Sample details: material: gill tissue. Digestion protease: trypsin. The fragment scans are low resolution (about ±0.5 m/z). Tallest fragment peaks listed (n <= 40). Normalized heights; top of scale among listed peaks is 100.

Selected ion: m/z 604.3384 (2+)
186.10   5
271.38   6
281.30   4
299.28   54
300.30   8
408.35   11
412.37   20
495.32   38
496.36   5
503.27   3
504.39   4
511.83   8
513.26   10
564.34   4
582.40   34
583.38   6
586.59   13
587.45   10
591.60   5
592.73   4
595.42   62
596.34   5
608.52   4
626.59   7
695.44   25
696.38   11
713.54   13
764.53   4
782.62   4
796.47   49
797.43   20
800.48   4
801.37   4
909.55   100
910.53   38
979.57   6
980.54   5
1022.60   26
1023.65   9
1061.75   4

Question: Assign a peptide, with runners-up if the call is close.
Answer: NAILTLSSNFK (secure, 99%)

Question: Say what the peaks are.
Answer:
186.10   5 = b2+
271.38   6 = a3+
281.30   4 = b3-H2O+
299.28   54 = b3+
300.30   8 = unassigned
408.35   11 = y3+
412.37   20 = b4+
495.32   38 = y4+
496.36   5 = unassigned
503.27   3 = unassigned
504.39   4 = unassigned
511.83   8 = y9++
513.26   10 = b5+
564.34   4 = y5-H2O+
582.40   34 = y5+
583.38   6 = y5+ 13C
586.59   13 = unassigned
587.45   10 = unassigned
591.60   5 = unassigned
592.73   4 = unassigned
595.42   62 = prec-H2O++
596.34   5 = unassigned
608.52   4 = b6-H2O+
626.59   7 = b6+
695.44   25 = y6+
696.38   11 = y6+ 13C
713.54   13 = b7+
764.53   4 = unassigned
782.62   4 = b8-H2O+
796.47   49 = y7+
797.43   20 = y7+ 13C
800.48   4 = b8+
801.37   4 = unassigned
909.55   100 = y8+
910.53   38 = y8+ 13C
979.57   6 = unassigned
980.54   5 = unassigned
1022.60   26 = y9+
1023.65   9 = y9+ 13C
1061.75   4 = b10+